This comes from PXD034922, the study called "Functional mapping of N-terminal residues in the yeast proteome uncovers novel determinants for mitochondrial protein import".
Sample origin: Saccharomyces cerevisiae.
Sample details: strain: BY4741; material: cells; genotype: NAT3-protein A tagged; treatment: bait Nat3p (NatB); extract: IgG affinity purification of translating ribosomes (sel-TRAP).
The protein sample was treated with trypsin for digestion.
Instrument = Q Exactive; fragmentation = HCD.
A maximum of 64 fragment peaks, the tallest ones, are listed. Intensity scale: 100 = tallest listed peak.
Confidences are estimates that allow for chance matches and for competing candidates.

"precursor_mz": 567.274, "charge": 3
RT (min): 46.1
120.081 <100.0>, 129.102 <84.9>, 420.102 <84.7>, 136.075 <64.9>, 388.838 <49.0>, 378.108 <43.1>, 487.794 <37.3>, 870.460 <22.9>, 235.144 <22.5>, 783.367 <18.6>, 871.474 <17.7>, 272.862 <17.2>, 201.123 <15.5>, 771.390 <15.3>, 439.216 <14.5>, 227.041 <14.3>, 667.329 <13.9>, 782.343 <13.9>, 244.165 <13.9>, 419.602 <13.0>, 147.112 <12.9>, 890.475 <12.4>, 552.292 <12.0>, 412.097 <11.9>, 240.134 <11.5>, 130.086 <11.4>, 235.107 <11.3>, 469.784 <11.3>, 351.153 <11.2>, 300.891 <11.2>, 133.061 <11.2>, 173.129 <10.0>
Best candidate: VKEGIEDFDDIYEK
Confidence in the match: 90%
Mods: none | Formula: C76H114N16O28 | Cleavages seen: 6 of 13 | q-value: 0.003 | From protein: General negative regulator of transcription subunit 5 (NOT5, Q12514) | Location: 17-30 | Organism: Saccharomyces cerevisiae | Observed mass: 1698.800 Da | Residues whose order the peaks leave open: V1-D7, Y12-E13
Fragment annotation: 120.081 [F immonium] | 129.102 [y1-H2O] | 130.086 [y1-NH3] | 136.075 [Y immonium] | 147.112 [y1] | 439.216 [y3] | 552.292 [y4] | 667.329 [y5] | 771.390 [b7] | 782.343 [y6]